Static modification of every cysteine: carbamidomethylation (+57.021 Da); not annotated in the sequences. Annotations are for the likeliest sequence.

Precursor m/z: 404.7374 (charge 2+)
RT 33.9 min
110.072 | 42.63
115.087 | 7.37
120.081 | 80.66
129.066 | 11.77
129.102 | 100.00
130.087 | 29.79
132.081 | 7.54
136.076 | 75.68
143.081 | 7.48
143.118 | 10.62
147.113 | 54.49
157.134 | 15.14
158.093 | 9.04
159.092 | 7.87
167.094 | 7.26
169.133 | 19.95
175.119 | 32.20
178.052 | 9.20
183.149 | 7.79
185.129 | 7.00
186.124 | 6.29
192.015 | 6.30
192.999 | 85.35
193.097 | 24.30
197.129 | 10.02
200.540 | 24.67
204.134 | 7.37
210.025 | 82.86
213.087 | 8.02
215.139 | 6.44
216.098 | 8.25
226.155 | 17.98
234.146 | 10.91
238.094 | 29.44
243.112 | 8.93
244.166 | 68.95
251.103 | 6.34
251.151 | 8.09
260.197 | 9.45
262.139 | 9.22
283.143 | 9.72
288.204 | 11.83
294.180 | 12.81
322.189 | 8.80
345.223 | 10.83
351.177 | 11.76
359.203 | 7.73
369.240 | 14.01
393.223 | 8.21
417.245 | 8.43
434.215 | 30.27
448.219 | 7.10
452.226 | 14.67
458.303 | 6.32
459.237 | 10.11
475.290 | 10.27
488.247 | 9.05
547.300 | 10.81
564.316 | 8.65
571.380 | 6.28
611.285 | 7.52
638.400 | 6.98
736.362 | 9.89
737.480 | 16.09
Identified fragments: 147.113 y1, 244.166 y2, 458.303 y4, 571.380 y5, 238.094 b2, 351.177 b3, 452.226 b4, 129.102 y1-18, 130.087 y1-17, 226.155 y2-18, 434.215 b4-18, 547.300 b5-18, 110.072 Imm-H
Likeliest peptide: (carb)-GHITIPK
Estimated probability: 0.80
Measured neutral mass: 807.460 Da

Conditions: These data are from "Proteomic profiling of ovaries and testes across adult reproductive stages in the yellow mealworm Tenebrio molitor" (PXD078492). Sampled organism(s): Tenebrio molitor. Experimental condition: material: ovary; time: 1 days post-eclosion. The protein sample was treated with trypsin for digestion. Measured on Q Exactive HF (HCD).